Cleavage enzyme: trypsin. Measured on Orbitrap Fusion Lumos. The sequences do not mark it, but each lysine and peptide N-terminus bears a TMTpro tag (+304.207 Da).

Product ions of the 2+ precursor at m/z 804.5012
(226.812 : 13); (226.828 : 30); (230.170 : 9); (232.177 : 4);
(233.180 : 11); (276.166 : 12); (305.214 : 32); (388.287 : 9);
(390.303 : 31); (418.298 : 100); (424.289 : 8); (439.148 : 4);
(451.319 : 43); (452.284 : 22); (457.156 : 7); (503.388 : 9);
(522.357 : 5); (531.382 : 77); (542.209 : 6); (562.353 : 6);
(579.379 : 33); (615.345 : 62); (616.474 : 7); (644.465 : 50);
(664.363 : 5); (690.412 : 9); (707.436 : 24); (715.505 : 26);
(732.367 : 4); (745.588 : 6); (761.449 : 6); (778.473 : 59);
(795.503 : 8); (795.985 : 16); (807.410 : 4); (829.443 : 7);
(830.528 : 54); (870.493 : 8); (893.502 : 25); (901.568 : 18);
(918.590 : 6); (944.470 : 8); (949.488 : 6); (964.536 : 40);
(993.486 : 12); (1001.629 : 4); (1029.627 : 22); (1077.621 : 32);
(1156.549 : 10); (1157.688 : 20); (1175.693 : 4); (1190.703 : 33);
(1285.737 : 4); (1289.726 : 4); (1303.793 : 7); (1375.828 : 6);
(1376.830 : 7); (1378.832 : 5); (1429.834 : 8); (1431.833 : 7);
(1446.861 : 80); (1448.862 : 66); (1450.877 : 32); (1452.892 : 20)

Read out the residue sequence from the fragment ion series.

Given a precursor m/z of 804.5012 and a charge of 2+, the neutral mass equals 1606.988 Da.

Stepping through the y ions from the C-terminus, beginning from water plus a proton (19.018):
y1 451.319: +432.301 = K(+304.21)
y2 579.379: +128.060 = Q
y3 707.436: +128.057 = Q
y4 778.473: +71.037 = A
y5 893.502: +115.029 = D
y6 964.536: +71.034 = A
y7 1077.621: +113.085 = L/I
y8 1190.703: +113.082 = L/I
Gap from the last y ion to MH+: 417.29 = L/I with the terminal +304.21

In the b series, reading runs from the N-terminus and begins at a proton (1.007):
b1 418.298: +417.291 = L/I with the terminal +304.21
b2 531.382: +113.084 = L/I
b3 644.465: +113.083 = L/I
b4 715.505: +71.040 = A
b5 830.528: +115.023 = D
b6 901.568: +71.040 = A
b7 1029.627: +128.059 = Q
b8 1157.688: +128.061 = Q
How far from the last b ion to MH+ minus water? 432.30 = K(+304.21)

With a calculated mass of 1606.990 Da, LIIADAQQK is the matched peptide. These steps cannot tell L from I.

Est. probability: 99%
Annotation: whole tag at 305.214; a1 at 390.303; b1 at 418.298; y1 at 451.319; a2 at 503.388; b2 at 531.382; y2-NH3 at 562.353; y2 at 579.379; a3 at 616.474; b3 at 644.465; y3-NH3 at 690.412; y3 at 707.436; b4 at 715.505; y4-NH3 at 761.449; y4 at 778.473; precursor-H2O^2+ at 795.503; precursor-NH3^2+ at 795.985; b5 at 830.528; y5 at 893.502; b6 at 901.568; y6 at 964.536; a7 at 1001.629; b7 at 1029.627; y7 at 1077.621; b8 at 1157.688; y8 at 1190.703